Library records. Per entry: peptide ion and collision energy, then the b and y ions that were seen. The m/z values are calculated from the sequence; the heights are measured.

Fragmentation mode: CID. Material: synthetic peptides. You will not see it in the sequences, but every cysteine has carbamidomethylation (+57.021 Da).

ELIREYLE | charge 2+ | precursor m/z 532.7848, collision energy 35
243.134 (24) b2+
261.145 (73) y2+
356.218 (6) b3+
402.716 (8) b6++
411.721 (8) y6++
424.208 (10) y3+
459.258 (39) b7++
468.263 (2) y7++
512.319 (14) b4+
553.250 (6) y4+
641.362 (4) b5+
709.352 (29) y5+
804.425 (45) b6+
822.436 (35) y6+
917.509 (100) b7+

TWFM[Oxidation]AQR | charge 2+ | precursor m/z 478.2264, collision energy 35
175.119 (3) y1+
261.129 (2) y4++
288.134 (45) b2+
303.178 (3) y2+
334.663 (3) y5++
374.215 (5) y3+
427.703 (5) y6++
435.203 (5) b3+
521.250 (8) y4+
582.238 (2) b4+
653.275 (2) b5+
668.318 (100) y5+
781.334 (4) b6+

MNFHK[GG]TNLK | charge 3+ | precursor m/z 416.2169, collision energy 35
130.602 (1) y2++
147.113 (2) y1+
246.091 (7) b2+
260.197 (2) y2+
265.613 (2) b4++
359.216 (6) y5++
374.240 (3) y3+
386.682 (3) b5++
393.159 (2) b3+
427.746 (13) y6++
437.205 (2) b6++
475.287 (6) y4+
494.227 (4) b7++
501.280 (47) y7++
530.218 (11) b4+
550.769 (17) b8++
558.301 (100) y8++
717.425 (2) y5+

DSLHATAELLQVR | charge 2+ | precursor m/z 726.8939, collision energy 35
274.187 (5) y2+
402.246 (16) y3+
453.209 (32) b4+
515.330 (15) y4+
524.246 (35) b5+
569.322 (74) y10++
625.294 (26) b6+
628.414 (18) y5+
669.380 (24) y12++
696.331 (10) b7+
757.457 (27) y6+
825.374 (14) b8+
828.494 (42) y7+
929.541 (100) y8+
938.458 (15) b9+
1000.579 (100) y9+
1051.542 (14) b10+
1137.637 (11) y10+
1179.600 (9) b11+
1278.669 (6) b12+

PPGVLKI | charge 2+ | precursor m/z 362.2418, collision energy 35
132.102 (24) y1+
195.113 (5) b2+
252.134 (2) b3+
260.197 (11) y2+
296.694 (10) b6++
313.715 (100) y6++
351.203 (12) b4+
373.281 (3) y3+
464.287 (86) b5+
529.371 (17) y5+
592.382 (79) b6+
626.424 (61) y6+